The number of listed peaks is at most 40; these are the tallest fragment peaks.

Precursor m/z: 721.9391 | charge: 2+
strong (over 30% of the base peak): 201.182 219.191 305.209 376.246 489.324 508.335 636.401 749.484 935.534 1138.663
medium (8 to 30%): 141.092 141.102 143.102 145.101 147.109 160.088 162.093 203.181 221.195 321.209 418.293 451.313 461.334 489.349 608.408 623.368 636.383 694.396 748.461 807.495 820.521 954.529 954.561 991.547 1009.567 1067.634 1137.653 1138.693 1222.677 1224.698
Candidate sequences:
  (+304.21)-AIFLADGK(+304.21), 99%
Calculated monoisotopic mass: 1441.8754 Da; Precursor mass error: -8.2 ppm; Matched intensity: 45%; Cleavages seen: 7 of 7; Species: Mus musculus; Order taken from the database: none
Annotated peaks: {"whole tag": 305.209, "b_1+": 376.246, "y_1+": 451.313, "a_2+": 461.334, "y_2+": 508.335, "a_3+": 608.408, "y_3+": 623.368, "b_3+": 636.401, "y_4+": 694.396, "b_4+": 749.484, "y_5+": 807.495, "b_5+": 820.521, "b_6+": 935.534, "y_6+": 954.561, "y_7+": 1067.634}

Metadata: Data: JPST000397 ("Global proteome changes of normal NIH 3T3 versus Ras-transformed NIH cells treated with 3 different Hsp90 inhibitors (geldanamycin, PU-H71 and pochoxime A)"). Sampled organism(s): Mus musculus. Proteolysis was carried out with trypsin. Acquired on TripleTOF 5600.